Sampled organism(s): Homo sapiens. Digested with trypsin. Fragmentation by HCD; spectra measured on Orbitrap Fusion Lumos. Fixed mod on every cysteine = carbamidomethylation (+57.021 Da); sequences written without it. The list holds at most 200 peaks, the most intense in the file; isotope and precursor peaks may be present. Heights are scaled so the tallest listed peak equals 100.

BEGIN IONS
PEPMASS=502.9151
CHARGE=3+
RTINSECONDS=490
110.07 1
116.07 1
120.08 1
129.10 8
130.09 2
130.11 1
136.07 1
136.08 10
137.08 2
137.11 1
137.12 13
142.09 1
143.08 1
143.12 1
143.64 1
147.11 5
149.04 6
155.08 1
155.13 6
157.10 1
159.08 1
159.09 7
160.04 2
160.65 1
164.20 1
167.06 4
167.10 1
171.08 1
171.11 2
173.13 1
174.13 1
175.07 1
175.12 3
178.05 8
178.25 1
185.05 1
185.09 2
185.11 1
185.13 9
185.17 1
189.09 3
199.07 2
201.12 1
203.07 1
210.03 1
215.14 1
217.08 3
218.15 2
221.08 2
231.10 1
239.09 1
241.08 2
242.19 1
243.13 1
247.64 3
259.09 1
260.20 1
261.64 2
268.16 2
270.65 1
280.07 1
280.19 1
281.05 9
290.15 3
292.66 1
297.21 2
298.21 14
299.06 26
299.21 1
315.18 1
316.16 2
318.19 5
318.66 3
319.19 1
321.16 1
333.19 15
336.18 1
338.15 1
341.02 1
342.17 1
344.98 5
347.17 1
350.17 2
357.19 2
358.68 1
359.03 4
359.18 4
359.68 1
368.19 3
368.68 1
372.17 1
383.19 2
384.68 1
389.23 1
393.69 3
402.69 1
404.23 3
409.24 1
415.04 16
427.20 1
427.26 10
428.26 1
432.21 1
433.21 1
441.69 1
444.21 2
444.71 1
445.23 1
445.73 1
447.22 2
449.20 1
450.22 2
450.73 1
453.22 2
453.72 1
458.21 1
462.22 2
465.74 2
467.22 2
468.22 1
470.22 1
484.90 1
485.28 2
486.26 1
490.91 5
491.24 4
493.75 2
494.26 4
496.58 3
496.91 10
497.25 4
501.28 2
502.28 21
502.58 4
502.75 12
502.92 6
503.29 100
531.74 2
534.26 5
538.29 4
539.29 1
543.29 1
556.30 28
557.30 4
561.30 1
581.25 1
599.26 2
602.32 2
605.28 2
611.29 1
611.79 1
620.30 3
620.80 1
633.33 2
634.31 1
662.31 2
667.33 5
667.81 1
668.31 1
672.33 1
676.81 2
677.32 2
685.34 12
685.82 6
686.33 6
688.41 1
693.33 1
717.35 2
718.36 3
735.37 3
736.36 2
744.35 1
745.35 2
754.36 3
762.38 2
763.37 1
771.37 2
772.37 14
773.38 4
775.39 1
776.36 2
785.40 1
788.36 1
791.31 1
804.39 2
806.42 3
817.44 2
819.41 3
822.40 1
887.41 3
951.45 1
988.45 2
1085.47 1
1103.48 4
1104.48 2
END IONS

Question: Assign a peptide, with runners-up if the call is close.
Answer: K[Label:13C(6)15N(2)]MK[Label:13C(6)15N(2)]DTDSEEEIR[Label:13C(6)15N(4)]
Est. probability: 99%
Not ruled out: none

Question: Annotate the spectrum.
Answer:
- y(1), 185.13
- y(2), 298.21
- y(3), 427.26
- y(4), 556.30
- y(5), 685.34
- y(6), 772.37
- y(7), 887.41
- y(8), 988.45
- y(9), 1103.48
- y(10)^2, 620.30
- y(11)^2, 685.82
- b(2), 268.16
- b(6), 735.37
- b(6)^2, 368.19
- b(7), 822.40
- b(8), 951.45
- y(3)-H2O, 409.24
- y(4)-H2O, 538.29
- y(5)-H2O, 667.33
- y(5)-NH3, 668.31
- y(6)-H2O, 754.36
- y(9)-H2O, 1085.47
- y(10)-H2O^2, 611.29
- y(11)-H2O^2, 676.81
- b(6)-H2O, 717.35
- b(7)-H2O, 804.39
- b(8)-H2O^2, 467.22
- b(9)-H2O^2, 531.74
- parent-H2O^3, 496.91
- parent^3, 502.92
- internal MK[Label:13C(6)15N(2)]D, 383.19
- internal K[Label:13C(6)15N(2)]DTD, 468.22
- y(2) 13C, 299.21
- y(3) 13C, 428.26
- parent-H2O^3 13C, 497.25
- y(4)-H2O 13C, 539.29
- y(4) 13C, 557.30
- y(10)-H2O^2 13C, 611.79
- y(10)^2 13C, 620.80
- y(6) 13C, 773.38
- y(9) 13C, 1104.48

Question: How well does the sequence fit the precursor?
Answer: Compared with the calculated m/z (502.9153), the error amounts to -0.5 ppm.